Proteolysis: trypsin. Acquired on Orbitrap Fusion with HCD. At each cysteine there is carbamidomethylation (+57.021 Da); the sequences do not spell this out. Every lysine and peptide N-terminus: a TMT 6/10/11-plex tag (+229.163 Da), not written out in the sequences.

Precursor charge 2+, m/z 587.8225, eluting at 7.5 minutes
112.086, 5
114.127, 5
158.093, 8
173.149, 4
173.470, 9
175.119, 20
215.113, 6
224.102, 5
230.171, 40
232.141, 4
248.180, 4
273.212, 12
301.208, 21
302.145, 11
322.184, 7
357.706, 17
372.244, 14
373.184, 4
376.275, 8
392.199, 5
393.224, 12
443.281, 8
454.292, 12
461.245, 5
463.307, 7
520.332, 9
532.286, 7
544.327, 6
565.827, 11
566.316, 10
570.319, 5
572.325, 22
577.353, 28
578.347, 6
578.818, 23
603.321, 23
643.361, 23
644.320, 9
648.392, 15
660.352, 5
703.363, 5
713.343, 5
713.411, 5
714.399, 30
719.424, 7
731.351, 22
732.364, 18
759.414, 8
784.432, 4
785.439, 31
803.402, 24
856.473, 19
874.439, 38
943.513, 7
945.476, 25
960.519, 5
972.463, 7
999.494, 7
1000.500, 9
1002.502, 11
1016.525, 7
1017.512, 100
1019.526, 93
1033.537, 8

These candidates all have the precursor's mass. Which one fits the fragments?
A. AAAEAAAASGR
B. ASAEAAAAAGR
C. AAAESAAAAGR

AAAEAAAASGR (A).

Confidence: high
Fragment matches: tag ion at 230.171 | y10 at 874.439 | b7 at 785.439 | b6 at 714.399 | y9 at 803.402 | y7 at 603.321 | b5 at 643.361 | parent-H2O^2 at 578.818 | b4 at 572.325 | b1 at 301.208 | y1 at 175.119 | b8 at 856.473 | y8 at 732.364 | b2 at 372.244 | a1 at 273.212 | y3-NH3 at 302.145 | y1-NH3 at 158.093 | b3 at 443.281 | y6 at 532.286 | b9 at 943.513 | y2-NH3 at 215.113 | a4 at 544.327 | Imm-R-NH3 at 112.086 | y5 at 461.245 | y4-NH3 at 373.184 | y2 at 232.141